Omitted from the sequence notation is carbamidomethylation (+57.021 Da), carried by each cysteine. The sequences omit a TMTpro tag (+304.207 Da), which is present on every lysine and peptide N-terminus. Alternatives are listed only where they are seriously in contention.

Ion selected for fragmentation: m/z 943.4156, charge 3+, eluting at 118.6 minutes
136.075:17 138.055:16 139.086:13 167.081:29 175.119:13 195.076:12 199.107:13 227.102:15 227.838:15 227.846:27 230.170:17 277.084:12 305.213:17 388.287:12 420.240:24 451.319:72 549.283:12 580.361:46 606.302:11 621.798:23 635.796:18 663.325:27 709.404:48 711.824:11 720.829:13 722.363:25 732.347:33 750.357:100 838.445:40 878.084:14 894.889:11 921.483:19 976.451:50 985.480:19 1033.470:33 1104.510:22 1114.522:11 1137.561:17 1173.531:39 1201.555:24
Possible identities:
1. DEGGSPEGAS(+79.97)PSTASEM(+15.99)EEEK | 0.95
Molecular formula: C99[13C]14H181N24[15N]4O51PS | Theoretical neutral mass: 2827.2240 Da | Intensity explained: 74% | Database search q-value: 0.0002 | Protein: Patatin-like phospholipase domain-containing protein 6 (PNPLA6, Q8IY17) | Observed mass: 2827.225 Da | Order not shown by the fragments: P6-E7, S10-A14
Matched peaks:
136.075 17 ?
138.055 16 ?
139.086 13 ?
167.081 29 ?
175.119 13 ?
195.076 12 ?
199.107 13 int PE-CO
227.102 15 int PE
227.838 15 ?
227.846 27 ?
230.170 17 ?
277.084 12 int EM(+15.99)
305.213 17 tag ion
388.287 12 ?
420.240 24 b1
451.319 72 y1
549.283 12 b2
580.361 46 y2
606.302 11 b3
621.798 23 ?
635.796 18 ?
663.325 27 b4
709.404 48 y3
711.824 11 ?
720.829 13 ?
722.363 25 a5
732.347 33 b5-H2O
750.357 100 b5
838.445 40 y4
878.084 14 ?
894.889 11 ?
921.483 19 y5-CH4SO
976.451 50 b7
985.480 19 y5
1033.470 33 b8
1104.510 22 b9
1114.522 11 y6
1137.561 17 y7-CH4SO
1173.531 39 b10-H3PO4
1201.555 24 y7

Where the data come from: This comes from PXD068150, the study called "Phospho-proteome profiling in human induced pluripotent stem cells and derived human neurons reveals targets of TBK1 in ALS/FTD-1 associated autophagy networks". The material is from Homo sapiens. Conditions of this sample: method: TMTpro 18-plex, Orbitrap HCD MS2. Digest: trypsin. Fragmentation was carried out by HCD.